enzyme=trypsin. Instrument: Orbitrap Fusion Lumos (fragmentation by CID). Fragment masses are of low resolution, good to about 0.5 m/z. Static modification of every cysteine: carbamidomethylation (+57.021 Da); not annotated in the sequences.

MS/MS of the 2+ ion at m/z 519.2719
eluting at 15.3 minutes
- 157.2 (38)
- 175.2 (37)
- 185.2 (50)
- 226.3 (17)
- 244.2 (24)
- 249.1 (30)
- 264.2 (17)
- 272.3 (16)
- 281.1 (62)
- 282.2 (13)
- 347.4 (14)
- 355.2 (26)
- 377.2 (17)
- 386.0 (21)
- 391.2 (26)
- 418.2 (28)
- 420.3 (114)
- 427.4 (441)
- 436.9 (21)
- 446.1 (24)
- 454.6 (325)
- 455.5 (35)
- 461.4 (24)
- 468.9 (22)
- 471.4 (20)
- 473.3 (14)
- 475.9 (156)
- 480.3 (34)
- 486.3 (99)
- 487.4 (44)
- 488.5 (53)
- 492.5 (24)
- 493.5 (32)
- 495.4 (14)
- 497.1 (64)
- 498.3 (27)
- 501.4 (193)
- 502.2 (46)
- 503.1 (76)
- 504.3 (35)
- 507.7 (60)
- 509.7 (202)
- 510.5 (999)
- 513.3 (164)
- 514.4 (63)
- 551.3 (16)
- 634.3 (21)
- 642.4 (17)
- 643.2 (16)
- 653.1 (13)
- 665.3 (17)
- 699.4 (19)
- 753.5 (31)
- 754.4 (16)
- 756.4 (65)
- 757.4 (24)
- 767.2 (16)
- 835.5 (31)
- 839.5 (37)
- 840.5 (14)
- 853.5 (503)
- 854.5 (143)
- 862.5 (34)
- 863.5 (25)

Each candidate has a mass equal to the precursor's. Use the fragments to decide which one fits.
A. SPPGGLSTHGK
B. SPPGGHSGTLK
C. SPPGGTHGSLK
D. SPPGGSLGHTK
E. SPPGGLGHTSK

The answer is C. Match counts for b and y ions: 10 for A, 10 for B, 12 for C, 10 for D and 10 for E.

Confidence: 99%
Assignments:
- p-H2O++, 510.5
- y9, 853.5
- y9++, 427.4
- y10++, 475.9
- y9 isotope, 854.5
- y8, 756.4
- b6, 497.1
- b2, 185.2
- a2, 157.2
- y9-H2O, 835.5
- y8 isotope, 757.4
- b7, 634.3